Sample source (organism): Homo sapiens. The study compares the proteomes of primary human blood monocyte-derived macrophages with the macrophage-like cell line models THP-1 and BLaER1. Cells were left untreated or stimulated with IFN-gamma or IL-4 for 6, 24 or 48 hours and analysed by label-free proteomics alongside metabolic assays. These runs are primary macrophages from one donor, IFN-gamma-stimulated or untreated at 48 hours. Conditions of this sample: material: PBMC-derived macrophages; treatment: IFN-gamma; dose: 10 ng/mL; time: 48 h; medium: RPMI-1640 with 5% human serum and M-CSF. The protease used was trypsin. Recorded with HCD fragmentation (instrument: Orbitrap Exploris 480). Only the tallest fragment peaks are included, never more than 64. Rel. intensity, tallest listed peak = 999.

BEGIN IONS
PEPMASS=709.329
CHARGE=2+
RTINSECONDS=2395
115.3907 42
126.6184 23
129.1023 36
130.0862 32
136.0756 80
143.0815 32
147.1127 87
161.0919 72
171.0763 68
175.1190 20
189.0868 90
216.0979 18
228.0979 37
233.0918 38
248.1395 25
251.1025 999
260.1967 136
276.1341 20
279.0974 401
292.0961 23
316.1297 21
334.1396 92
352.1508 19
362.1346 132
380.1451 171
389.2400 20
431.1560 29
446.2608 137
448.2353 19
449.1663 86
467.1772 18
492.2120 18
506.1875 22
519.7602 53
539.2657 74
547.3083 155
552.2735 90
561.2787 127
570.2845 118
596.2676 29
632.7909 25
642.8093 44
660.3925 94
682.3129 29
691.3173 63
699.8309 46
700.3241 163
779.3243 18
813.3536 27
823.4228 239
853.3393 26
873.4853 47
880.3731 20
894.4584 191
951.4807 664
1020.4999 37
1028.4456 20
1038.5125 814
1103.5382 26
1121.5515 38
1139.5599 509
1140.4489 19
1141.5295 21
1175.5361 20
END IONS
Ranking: {"DYTSGAM(+31.99)LTGELK": 0.90}
Mods: dioxidation on M7 | Elemental formula: C59H96N14O24S | Backbone bonds with an ion: 11 of 12 | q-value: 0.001 | Protein match: Tryptophan--tRNA ligase, cytoplasmic (WARS1, P23381) | Location: 419-431 | Observed mass: 1416.643 Da
Labelled peaks: y1 +K (147.11); y2 +L (260.20); y3 +E (389.24); y4 +G (446.26); y5 +T (547.31); y6 +L (660.39); y7 +M(+31.99) (823.42); y8 +A (894.46); y9 +G (951.48); y10 +S (1038.51); y10++ (519.76); y11 +T (1139.56); y11++ (570.28); b2 +DY (279.10); b3 +T (380.15); b4 +S (467.18); y1-H2O (129.10); y1-NH3 (130.09); y10-H2O (1020.50); y11-H2O (1121.55); y11-H2O++ (561.28); y12-H2O++ (642.81); b3-H2O (362.13); b4-H2O (449.17); b5-H2O (506.19); b8-H2O (853.34); b11-H2O (1140.45); a2 (251.10); a3 (352.15); parent-H2O++ (700.32); internal TS-CO (161.09); internal TS-H2O (171.08); internal TS (189.09); internal SGA (216.10); internal GAM(+31.99) (292.10); imm. Y (136.08)